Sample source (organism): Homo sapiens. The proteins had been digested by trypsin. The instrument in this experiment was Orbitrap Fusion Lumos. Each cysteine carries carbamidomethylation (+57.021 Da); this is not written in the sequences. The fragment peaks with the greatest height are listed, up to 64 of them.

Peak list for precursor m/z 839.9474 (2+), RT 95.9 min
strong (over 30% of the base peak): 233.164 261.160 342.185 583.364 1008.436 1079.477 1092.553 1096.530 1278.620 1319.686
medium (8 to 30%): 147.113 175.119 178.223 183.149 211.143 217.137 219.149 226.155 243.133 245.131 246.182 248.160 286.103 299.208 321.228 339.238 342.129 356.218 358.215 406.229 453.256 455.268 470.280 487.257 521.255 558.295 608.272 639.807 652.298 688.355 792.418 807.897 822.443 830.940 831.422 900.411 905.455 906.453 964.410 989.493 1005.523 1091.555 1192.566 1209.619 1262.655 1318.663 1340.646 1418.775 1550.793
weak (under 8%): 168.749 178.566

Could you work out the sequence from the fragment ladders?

For precursor m/z 839.9474 and charge 2+: neutral mass 1677.880 Da.

The y ladder begins at 19.018 (water plus a proton) and is read from the C-terminus:
y1 147.113: +128.095 = K
y2 248.160: +101.047 = T
y4 406.229: +158.069 = a gap that could be A + S, or G + T
y5 521.255: +115.026 = D
y6 652.298: +131.043 = M
y8 900.411: +248.113 = a gap that could be F + T
y10 1096.530: +196.119 = a gap that could be P + V
y11 1209.619: +113.089 = L/I
y12 1340.646: +131.027 = M
y14 1550.793: +210.147 = a gap that could be L/I + P
Final y -> MH+: 128.09 = K

Series: b; read from: N-terminus; start: a proton (1.007):
b2 226.155: +225.148 = a gap that could be K + P
b3 339.238: +113.083 = L/I
b4 470.280: +131.042 = M
b5 583.364: +113.084 = L/I

Across the two ladders, b 226.155 to the complement of y 1550.793: 97.05 = P

Together the steps give KPLML{196.119}{248.113}MD{158.069}TK, with each open stretch written as its mass. Read L as L or I.

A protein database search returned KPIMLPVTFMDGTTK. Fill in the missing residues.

196.119 = PV (calculated 196.121)
248.113 = TF (calculated 248.116)
158.069 = GT (calculated 158.069)
Whole peptide: calculated 1677.883 Da, measured 1677.880.

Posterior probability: 99%
Fragment assignments:
y1	147.11
b2	226.16
y2	248.16
b3-18	321.23
b3	339.24
PIM internal	342.19
IML internal	358.22
y4	406.23
b4-17	453.26
PIML internal	455.27
b4	470.28
y5	521.26
b5	583.36
y6	652.30
prec-18(2+)	830.94
y8	900.41
y10	1096.53
y11	1209.62
y12	1340.65
y14	1550.79